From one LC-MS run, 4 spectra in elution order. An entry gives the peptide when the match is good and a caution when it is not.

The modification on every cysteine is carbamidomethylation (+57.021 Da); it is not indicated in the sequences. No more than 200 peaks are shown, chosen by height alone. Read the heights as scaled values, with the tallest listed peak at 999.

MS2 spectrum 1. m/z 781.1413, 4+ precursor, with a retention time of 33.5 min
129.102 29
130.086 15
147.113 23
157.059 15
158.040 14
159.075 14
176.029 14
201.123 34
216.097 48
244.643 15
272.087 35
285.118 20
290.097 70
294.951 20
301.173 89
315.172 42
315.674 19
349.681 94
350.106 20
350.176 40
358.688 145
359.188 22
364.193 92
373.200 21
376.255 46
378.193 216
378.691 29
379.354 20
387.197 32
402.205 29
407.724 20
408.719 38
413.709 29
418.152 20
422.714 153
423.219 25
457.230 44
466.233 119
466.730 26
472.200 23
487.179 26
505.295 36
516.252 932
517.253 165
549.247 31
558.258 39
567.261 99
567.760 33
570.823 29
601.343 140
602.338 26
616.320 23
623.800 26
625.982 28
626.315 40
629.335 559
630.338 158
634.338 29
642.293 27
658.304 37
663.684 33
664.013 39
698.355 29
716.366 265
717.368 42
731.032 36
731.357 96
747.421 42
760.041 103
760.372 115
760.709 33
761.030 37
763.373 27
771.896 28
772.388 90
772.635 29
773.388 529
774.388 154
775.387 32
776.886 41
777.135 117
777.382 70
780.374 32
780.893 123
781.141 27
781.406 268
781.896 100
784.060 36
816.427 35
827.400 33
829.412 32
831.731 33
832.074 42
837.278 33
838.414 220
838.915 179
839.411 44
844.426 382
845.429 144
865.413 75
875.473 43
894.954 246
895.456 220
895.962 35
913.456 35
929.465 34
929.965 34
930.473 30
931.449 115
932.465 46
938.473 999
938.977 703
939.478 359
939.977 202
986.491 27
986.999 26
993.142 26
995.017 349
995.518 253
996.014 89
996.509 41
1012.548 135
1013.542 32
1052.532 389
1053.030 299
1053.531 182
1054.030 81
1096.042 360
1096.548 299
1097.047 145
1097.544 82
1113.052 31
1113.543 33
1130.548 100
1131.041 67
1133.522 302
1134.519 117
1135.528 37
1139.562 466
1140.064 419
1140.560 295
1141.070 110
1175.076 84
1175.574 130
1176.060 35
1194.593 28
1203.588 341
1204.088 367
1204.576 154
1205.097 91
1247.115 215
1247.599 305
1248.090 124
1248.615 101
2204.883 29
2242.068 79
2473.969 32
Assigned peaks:
147.11  y1 +K
376.26  y3 +TK
505.30  y4 +E
634.34  y5 +E
747.42  y6 +L
875.47  y7 +Q
1012.55  y8 +H
570.82  y9^2 +K
838.41  y13^2
894.95  y14^2 +L
938.47  y15^2 +S
625.98  y15^3
995.02  y16^2 +I
663.68  y16^3
1052.53  y17^2 +D
1096.04  y18^2 +S
731.03  y18^3
1139.56  y19^2 +S
760.04  y19^3
1175.08  y20^2 +A
1203.59  y21^2 +G
1247.12  y22^2 +S
831.73  y22^3
315.17  b3 +RTG
402.21  b4 +S
516.25  b5 +N
629.34  b6 +I
716.37  b7 +S
358.69  b7^2
773.39  b8 +G
387.20  b8^2
844.43  b9 +A
422.71  b9^2
931.45  b10 +S
466.23  b10^2
1133.52  b12 +SD
567.26  b12^2
623.80  b13^2 +I
129.10  y1-H2O
130.09  y1-NH3
244.64  y4-NH3^2
616.32  y5-H2O
771.90  y12-H2O^2
772.39  y12-NH3^2
829.41  y13-H2O^2
929.47  y15-H2O^2
986.49  y16-NH3^2
1130.55  y19-H2O^2
1194.59  y21-H2O^2
698.36  b7-H2O
349.68  b7-H2O^2
350.18  b7-NH3^2
378.19  b8-H2O^2
827.40  b9-NH3
413.71  b9-H2O^2
913.46  b10-H2O
457.23  b10-H2O^2
558.26  b12-H2O^2
658.30  b14-H2O^2
601.34  a6
816.43  a9
776.89  precursor-NH3^4
781.14  precursor^4
159.08  internal TG
201.12  internal IS
216.10  internal SGA
272.09  internal SSD-H2O
290.10  internal SSD
359.19  b7^2 iso1
378.69  b8-H2O^2 iso1
423.22  b9^2 iso1
517.25  b5 iso1
567.76  b12^2 iso1
626.32  y15^3 iso1
630.34  b6 iso1
664.01  y16^3 iso1
717.37  b7 iso1
760.37  y19^3 iso1
760.71  y19^3 iso2
774.39  b8 iso1
775.39  b8 iso2
777.14  precursor-NH3^4 iso1
777.38  precursor-NH3^4 iso2
838.92  y13^2 iso1
839.41  y13^2 iso2
845.43  b9 iso1
895.46  y14^2 iso1
895.96  y14^2 iso2
929.97  y15-H2O^2 iso1
930.47  y15-H2O^2 iso2
938.98  y15^2 iso1
939.48  y15^2 iso2
939.98  y15^2 iso3
987.00  y16-NH3^2 iso1
995.52  y16^2 iso1
996.01  y16^2 iso2
996.51  y16^2 iso3
1013.54  y8 iso1
1053.03  y17^2 iso1
1053.53  y17^2 iso2
1054.03  y17^2 iso3
1096.55  y18^2 iso1
1097.05  y18^2 iso2
1097.54  y18^2 iso3
1131.04  y19-H2O^2 iso1
1134.52  b12 iso1
1135.53  b12 iso2
1140.06  y19^2 iso1
1140.56  y19^2 iso2
1141.07  y19^2 iso3
1175.57  y20^2 iso1
1204.09  y21^2 iso1
Best candidate: RTGSNISGASSDISLDEQYKHQLEETKK
ID confidence: very strong, 99%

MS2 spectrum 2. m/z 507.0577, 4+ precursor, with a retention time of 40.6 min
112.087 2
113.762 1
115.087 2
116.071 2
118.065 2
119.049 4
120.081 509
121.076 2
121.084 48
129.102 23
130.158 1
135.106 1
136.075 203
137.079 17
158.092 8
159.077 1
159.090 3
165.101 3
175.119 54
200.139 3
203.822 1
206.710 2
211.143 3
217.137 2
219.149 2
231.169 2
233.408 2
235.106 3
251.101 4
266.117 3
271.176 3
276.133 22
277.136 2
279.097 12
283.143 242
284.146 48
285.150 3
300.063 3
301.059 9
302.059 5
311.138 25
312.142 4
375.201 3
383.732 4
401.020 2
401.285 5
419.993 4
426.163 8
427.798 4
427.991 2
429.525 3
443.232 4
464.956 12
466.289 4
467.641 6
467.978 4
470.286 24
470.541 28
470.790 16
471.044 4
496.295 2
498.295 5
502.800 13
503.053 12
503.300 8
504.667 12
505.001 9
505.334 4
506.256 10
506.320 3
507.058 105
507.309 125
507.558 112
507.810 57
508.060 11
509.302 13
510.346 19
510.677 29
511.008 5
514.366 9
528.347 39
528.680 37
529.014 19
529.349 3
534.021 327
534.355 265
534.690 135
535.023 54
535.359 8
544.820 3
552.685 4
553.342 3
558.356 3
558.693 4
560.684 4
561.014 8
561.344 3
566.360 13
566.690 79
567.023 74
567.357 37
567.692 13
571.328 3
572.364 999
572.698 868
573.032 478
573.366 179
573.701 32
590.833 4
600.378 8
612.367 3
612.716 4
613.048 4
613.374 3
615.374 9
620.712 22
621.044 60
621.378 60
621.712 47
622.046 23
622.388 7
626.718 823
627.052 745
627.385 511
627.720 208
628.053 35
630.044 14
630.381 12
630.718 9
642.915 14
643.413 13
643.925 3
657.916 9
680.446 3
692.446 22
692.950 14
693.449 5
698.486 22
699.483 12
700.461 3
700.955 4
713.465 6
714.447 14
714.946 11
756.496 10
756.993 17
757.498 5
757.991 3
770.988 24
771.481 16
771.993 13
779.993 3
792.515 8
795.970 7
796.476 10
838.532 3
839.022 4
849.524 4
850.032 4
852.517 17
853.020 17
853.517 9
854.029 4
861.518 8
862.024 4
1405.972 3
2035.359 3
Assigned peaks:
175.12  y1 +R
401.29  y3 +LL
514.37  y4 +L
698.49  y6 +AL
427.80  y7^2 +R
467.64  y11^3
510.35  y12^3 +K
534.02  y13^3 +A
572.36  y14^3 +D
429.53  y14^4
626.72  y15^3 +Y
311.14  b2 +FY
426.16  b3 +D
158.09  y1-NH3
271.18  y2-NH3
642.92  y10-NH3^2
692.45  y11-NH3^2
756.50  y12-NH3^2
849.52  y14-NH3^2
283.14  a2
502.80  precursor-NH3^4
507.06  precursor^4
200.14  internal AK
251.10  internal YD-CO
279.10  internal YD
112.09  immonium R-NH3
120.08  immonium F
136.08  immonium Y
121.08  immonium F iso1
137.08  immonium Y iso1
284.15  a2 iso1
285.15  a2 iso2
312.14  b2 iso1
467.98  y11^3 iso1
503.05  precursor-NH3^4 iso1
503.30  precursor-NH3^4 iso2
507.31  precursor^4 iso1
507.56  precursor^4 iso2
507.81  precursor^4 iso3
510.68  y12^3 iso1
511.01  y12^3 iso2
534.36  y13^3 iso1
534.69  y13^3 iso2
535.02  y13^3 iso3
572.70  y14^3 iso1
573.03  y14^3 iso2
573.37  y14^3 iso3
627.05  y15^3 iso1
627.39  y15^3 iso2
627.72  y15^3 iso3
643.41  y10-NH3^2 iso1
692.95  y11-NH3^2 iso1
693.45  y11-NH3^2 iso2
699.48  y6 iso1
756.99  y12-NH3^2 iso1
757.50  y12-NH3^2 iso2
850.03  y14-NH3^2 iso1
Best candidate: FYDAKVRYKRALLLLR
ID confidence: strong, 90%

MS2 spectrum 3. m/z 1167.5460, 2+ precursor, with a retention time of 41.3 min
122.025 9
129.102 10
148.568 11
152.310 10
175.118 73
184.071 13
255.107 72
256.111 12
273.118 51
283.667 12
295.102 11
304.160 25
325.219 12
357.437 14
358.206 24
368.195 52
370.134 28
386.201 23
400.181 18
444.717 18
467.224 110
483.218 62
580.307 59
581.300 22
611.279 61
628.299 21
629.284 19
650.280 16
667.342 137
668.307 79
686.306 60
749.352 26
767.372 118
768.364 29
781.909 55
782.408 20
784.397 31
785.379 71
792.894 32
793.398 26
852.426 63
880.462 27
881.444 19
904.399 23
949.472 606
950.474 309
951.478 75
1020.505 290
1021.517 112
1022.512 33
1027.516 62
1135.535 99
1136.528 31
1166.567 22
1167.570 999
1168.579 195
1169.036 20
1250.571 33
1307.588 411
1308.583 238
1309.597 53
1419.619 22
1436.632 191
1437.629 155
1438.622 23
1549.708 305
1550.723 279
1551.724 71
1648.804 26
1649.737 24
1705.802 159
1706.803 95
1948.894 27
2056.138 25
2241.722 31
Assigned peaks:
175.12  y1 +R
304.16  y2 +E
467.22  y3 +Y
580.31  y4 +L
667.34  y5 +S
852.43  y7 +GQ
949.47  y8 +P
1020.51  y9 +A
1135.54  y10 +D
1250.57  y11 +D
1307.59  y12 +G
1436.63  y13 +E
1549.71  y14 +L
1648.80  y15 +V
1705.80  y16 +G
1948.89  y18 +N(+0.98)Q
273.12  b4
386.20  b5 +L
629.28  b7 +N(+0.98)Q
686.31  b8 +G
785.38  b9 +V
1027.52  b11 +LE
1419.62  y13-NH3
184.07  b3-H2O
255.11  b4-H2O
368.20  b5-H2O
483.22  b6-H2O
611.28  b7-H2O
668.31  b8-H2O
767.37  b9-H2O
768.36  b9-NH3
880.46  b10-H2O
881.44  b10-NH3
1649.74  b18-H2O
358.21  a5
400.18  internal N(+0.98)QGV
256.11  b4-H2O iso1
950.47  y8 iso1
951.48  y8 iso2
1021.52  y9 iso1
1022.51  y9 iso2
1308.58  y12 iso1
1309.60  y12 iso2
1437.63  y13 iso1
1438.62  y13 iso2
1550.72  y14 iso1
1551.72  y14 iso2
1706.80  y16 iso1
Best candidate: GGSALN(+0.98)QGVLEGDDAPGQSLYER
ID confidence: weak, 60%
Alternative assignments: GGSALNQ(+0.98)GVLEGDDAPGQSLYER, weak, 40%

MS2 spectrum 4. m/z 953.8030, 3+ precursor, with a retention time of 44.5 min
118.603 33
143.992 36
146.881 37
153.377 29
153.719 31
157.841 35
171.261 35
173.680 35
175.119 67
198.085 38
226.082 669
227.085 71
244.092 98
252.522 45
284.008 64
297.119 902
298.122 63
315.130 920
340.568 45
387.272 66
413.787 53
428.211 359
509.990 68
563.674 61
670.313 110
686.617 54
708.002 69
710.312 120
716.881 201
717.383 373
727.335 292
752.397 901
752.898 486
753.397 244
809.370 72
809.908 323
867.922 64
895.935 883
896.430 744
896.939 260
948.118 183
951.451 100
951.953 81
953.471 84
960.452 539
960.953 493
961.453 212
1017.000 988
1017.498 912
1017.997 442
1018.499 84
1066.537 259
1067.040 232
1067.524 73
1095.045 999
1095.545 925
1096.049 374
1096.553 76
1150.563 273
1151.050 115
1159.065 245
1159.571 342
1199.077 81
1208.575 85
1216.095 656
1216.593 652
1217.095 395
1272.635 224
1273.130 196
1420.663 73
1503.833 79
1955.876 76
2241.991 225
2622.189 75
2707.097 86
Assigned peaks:
175.12  y1 +R
717.38  y12^2
867.92  y15^2 +DDA
244.09  b3 +(+42.01)-GGS
315.13  b4 +A
428.21  b5 +L
670.31  b7 +NQ
727.34  b8 +G
1150.56  y21-H2O^2
1151.05  y21-NH3^2
226.08  b3-H2O
297.12  b4-H2O
710.31  b8-NH3
809.37  b9-NH3
948.12  precursor-NH3^3
227.09  b3-H2O iso1
298.12  b4-H2O iso1
Best candidate: (+42.01)-GGSALNQGVLEGDDAPGQSLYERLSQR
ID confidence: strong, 90%

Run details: Organism of origin: Homo sapiens. Proteolysis was carried out with trypsin. Fragmentation type: HCD.